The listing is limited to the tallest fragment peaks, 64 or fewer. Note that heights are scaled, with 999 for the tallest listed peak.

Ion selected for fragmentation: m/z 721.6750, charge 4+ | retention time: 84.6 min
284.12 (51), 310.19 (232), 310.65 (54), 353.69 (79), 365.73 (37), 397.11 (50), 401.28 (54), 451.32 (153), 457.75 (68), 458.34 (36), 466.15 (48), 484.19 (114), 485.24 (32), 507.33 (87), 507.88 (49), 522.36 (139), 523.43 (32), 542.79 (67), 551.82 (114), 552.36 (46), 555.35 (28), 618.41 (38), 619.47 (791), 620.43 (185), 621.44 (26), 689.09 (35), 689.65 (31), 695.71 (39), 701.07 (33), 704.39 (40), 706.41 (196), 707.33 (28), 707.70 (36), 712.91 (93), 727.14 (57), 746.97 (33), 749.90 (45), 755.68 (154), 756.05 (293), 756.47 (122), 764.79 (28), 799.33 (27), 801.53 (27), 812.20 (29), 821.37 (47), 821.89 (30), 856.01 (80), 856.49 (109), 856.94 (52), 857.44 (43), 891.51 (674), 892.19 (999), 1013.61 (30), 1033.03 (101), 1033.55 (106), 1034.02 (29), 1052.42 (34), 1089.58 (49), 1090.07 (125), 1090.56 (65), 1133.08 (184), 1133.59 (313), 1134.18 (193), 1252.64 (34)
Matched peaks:
* 451.32 = y1
* 522.36 = y2
* 619.47 = y3
* 310.19 = y3++
* 706.41 = y4
* 551.82 = y8++
* 1013.61 = b7
* 507.33 = b7++
* 856.49 = b13++
* 891.51 = b14++
* 1090.07 = b18++
* 1133.59 = b19++
* 1033.03 = b17++ or y17-H2O++
* 523.43 = y2 isotope
* 620.43 = y3 isotope
* 707.33 = y4 isotope
Ranked matches:
1. [TMTpro]-IIQAALVPDRTDLAPGELSPAK[TMTpro] [0.99]
Elemental formula: C117[13C]14H221N29[15N]4O38 | Theoretical neutral mass: 2882.6726 Da | Matched intensity: 46% | Protein: Methionyl-tRNA formyltransferase (fmt, A0A291Q3C6) | Observed mass: 2882.671 Da

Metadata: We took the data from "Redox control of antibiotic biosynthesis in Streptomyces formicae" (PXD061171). Source species: Streptomyces formicae. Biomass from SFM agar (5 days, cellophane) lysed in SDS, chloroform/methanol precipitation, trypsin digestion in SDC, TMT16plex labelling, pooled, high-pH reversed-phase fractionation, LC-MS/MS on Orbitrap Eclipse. Sample details: material: whole-cell biomass; medium: SFM agar; time: 5 days growth. Protease used: trypsin. Fragmentation was carried out by CID, with Orbitrap Eclipse as the instrument. Fragment masses are of low resolution, good to about 0.5 m/z.